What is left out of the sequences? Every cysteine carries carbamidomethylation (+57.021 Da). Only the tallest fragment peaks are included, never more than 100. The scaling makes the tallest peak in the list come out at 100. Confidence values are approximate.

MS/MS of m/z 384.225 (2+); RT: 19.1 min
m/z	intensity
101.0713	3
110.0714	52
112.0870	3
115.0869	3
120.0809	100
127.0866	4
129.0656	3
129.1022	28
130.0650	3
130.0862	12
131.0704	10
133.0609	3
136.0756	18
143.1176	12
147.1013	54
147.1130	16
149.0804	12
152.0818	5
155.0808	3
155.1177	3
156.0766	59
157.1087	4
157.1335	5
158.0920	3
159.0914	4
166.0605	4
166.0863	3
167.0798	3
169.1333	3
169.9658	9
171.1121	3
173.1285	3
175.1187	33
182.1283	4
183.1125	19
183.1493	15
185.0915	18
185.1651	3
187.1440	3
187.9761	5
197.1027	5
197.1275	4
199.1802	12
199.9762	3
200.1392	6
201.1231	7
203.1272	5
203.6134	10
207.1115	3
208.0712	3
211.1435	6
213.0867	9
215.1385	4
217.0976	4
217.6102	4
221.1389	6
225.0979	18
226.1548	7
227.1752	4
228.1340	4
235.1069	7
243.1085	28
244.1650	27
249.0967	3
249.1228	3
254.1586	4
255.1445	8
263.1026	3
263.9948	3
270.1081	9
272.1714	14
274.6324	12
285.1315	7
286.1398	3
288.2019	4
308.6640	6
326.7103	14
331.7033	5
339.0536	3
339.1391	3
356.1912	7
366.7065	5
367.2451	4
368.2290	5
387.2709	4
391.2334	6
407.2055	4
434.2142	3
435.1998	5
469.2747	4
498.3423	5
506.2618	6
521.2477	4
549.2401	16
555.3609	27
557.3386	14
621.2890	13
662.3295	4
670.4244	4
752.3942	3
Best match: DPGIIPR
Est. probability: 90%
PTMs: none; Molecular formula: C34H58N10O10; Bonds covered: 5 of 6; Neutral mass: 766.435 Da
Peak labels: y1 (175.1187), y2 (272.1714), y4 (498.3423), y5 (555.3609), y6++ (326.7103), b2 (213.0867), b3 (270.1081), y1-H2O (157.1087), y1-NH3 (158.0920), y2-H2O (254.1586), y2-NH3 (255.1445), y3-H2O (367.2451), y3-NH3 (368.2290), a2 (185.0915), Imm-R-NH3 (112.0870)

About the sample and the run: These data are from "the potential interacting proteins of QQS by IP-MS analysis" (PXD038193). Taxonomy: Arabidopsis thaliana. Digestion of the proteins employed trypsin. Measured on LTQ (HCD).